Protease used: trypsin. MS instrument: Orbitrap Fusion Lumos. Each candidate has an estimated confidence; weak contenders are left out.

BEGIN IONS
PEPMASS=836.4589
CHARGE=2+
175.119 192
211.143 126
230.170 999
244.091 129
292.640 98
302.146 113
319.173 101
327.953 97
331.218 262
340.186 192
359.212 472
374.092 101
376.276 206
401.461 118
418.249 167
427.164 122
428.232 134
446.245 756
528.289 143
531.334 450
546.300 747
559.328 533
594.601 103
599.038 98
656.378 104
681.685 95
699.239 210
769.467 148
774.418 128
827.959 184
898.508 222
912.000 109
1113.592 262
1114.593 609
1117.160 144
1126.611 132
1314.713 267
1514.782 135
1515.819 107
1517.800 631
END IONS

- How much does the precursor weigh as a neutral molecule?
  With 1.00728 as the proton mass, (m/z − 1.00728) × 2 = 1670.903 Da.

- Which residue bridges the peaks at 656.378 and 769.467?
  That is a gap of 113.089, so it matches leucine or isoleucine (L/I) (residue mass 113.084).

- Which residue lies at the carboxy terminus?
  R, that is, arginine.

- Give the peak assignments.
  175.119 [y(1)]; 211.143 [int(LP)]; 230.170 [tag ion]; 244.091 [int(DQ)]; 302.146 [y(3)-NH3]; 319.173 [y(3)]; 331.218 [a(1)]; 340.186 [int(PIE)]; 359.212 [b(1)]; 428.232 [b(2)-H2O]; 446.245 [b(2)]; 528.289 [y(5)-H2O]; 531.334 [a(3)]; 546.300 [y(5)]; 559.328 [b(3)]; 656.378 [b(4)]; 769.467 [b(5)]; 774.418 [y(7)]; 898.508 [b(6)]; 1113.592 [y(10)]; 1126.611 [b(8)]

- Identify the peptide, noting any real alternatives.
  [TMT6plex]-ESLPIEIDQVSGR
Confidence: 0.99
Other possibilities: -

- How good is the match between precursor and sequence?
  Expected m/z 836.4594; deviation -0.6 ppm.